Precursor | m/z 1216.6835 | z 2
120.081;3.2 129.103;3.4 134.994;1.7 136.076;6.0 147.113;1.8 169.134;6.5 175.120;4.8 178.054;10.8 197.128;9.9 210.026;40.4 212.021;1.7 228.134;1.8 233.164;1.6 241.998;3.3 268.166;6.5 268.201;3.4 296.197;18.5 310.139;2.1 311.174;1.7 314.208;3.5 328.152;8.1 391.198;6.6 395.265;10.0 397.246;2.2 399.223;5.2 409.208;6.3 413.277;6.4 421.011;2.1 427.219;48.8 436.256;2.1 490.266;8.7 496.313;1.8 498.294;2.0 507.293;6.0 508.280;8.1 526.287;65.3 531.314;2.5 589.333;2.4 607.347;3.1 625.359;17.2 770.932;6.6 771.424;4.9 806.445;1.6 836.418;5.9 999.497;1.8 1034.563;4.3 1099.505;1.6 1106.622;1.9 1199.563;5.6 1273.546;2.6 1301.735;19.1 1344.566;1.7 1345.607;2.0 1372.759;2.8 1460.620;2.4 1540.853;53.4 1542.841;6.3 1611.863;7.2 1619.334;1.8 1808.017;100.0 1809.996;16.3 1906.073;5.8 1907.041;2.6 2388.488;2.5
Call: (ac)-STPVVVPVAPAAPVATTTTVSTPVK
Confidence in the match: 0.90
Modified residues: acetylation on the N-terminus
Formula: C110H186N26O35
Mass error: -2.0 ppm
Cleavages seen: 11 of 24
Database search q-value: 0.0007
Organism: Acanthamoeba castellanii
Observed mass: 2431.352 Da
Order not shown by the fragments: S1-P3, P7-V8, P10-A11, P13-A15, T16-V20, S21-V24
Matched peaks:
- 129.10: y1-H2O
- 147.11: y1
- 169.13: PV-CO internal
- 197.13: PV internal
- 268.17: PVA internal
- 296.20: PVV internal
- 310.14: b3-H2O
- 311.17: APAA internal
- 328.15: b3
- 395.27: PVVV internal
- 397.25: TPVV internal
- 399.22: a4
- 409.21: b4-H2O
- 427.22: b4
- 436.26: PVAPA internal
- 498.29: a5
- 507.29: PVAPAA internal
- 508.28: b5-H2O
- 526.29: b5
- 531.31: y5
- 607.35: b6-H2O
- 625.36: b6
- 770.93: y16(2+)
- 806.45: y17(2+)
- 1034.56: y10
- 1301.74: y13
- 1372.76: y14
- 1540.85: y16
- 1611.86: y17
- 1808.02: y19

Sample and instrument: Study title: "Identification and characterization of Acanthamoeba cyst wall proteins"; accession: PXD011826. The sample was taken from Acanthamoeba castellanii str. Neff. The sample: strain: Neff; material: purified mature cyst walls. Enzyme: trypsin.